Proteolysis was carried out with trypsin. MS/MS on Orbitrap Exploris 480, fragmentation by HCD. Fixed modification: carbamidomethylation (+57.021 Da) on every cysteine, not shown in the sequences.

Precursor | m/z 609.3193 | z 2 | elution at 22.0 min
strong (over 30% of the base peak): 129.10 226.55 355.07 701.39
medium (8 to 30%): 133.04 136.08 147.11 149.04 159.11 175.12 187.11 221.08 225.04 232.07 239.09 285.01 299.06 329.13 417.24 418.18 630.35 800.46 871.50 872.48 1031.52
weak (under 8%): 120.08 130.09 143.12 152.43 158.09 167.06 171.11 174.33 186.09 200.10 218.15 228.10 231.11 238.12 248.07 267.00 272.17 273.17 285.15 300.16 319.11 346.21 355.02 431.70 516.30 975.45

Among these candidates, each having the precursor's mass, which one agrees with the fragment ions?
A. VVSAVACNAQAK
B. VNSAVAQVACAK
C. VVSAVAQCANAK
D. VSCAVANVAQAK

Final answer: D, VSCAVANVAQAK. Totals of matched b and y ions: 4 for A, 2 for B, 2 for C and 12 for D.

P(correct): 99%
Interpreted peaks:
129.10: y1-H2O
130.09: y1-NH3
133.04: C(cam) immonium
147.11: y1
159.11: a2
187.11: b2
218.15: y2
285.15: int(VAN)
319.11: int(SCA)
329.13: b3-H2O
346.21: y3
417.24: y4
418.18: b4
516.30: y5
630.35: y6
701.39: y7
800.46: y8
871.50: y9
1031.52: y10